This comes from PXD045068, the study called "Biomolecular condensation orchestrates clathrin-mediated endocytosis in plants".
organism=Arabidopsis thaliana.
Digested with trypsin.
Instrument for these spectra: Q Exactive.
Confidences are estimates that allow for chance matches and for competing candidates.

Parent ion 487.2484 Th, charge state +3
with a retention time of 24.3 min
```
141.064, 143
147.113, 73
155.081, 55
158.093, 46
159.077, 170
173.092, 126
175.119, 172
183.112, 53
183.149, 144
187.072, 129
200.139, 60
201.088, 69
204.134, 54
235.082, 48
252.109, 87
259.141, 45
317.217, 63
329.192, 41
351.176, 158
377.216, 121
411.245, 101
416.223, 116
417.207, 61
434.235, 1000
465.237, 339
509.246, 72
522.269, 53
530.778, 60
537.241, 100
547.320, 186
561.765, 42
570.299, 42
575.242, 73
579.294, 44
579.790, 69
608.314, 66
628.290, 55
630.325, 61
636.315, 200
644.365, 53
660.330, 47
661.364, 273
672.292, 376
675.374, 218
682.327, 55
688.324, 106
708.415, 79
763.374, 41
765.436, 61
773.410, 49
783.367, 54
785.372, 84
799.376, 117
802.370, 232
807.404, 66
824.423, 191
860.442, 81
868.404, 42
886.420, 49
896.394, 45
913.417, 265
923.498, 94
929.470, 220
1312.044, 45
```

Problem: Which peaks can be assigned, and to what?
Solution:
175.119 → y1 +R
377.216 → y3 +TT
434.235 → y4 +G
547.320 → y5 +I
661.364 → y6 +N
824.423 → y7 +Y
923.498 → y8 +V
530.778 → y9++ +H
187.072 → b2 +GE
537.241 → b5 +VNH
636.315 → b6 +V
799.376 → b7 +Y
913.417 → b8 +N
158.093 → y1-NH3
259.141 → y2-NH3
416.223 → y4-H2O
417.207 → y4-NH3
807.404 → y7-NH3
522.269 → y9-NH3++
579.294 → y10-NH3++
896.394 → b8-NH3
159.077 → a2
509.246 → a5
608.314 → a6
252.109 → int. NH
351.176 → int. VNH

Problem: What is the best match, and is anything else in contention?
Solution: GEVNHVYNIGTTR
How sure: very strong, 99%

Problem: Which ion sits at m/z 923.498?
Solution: The ion observed at m/z 923.498 is y8. It represents the last 8 residues (VYNIGTTR), charge 1+.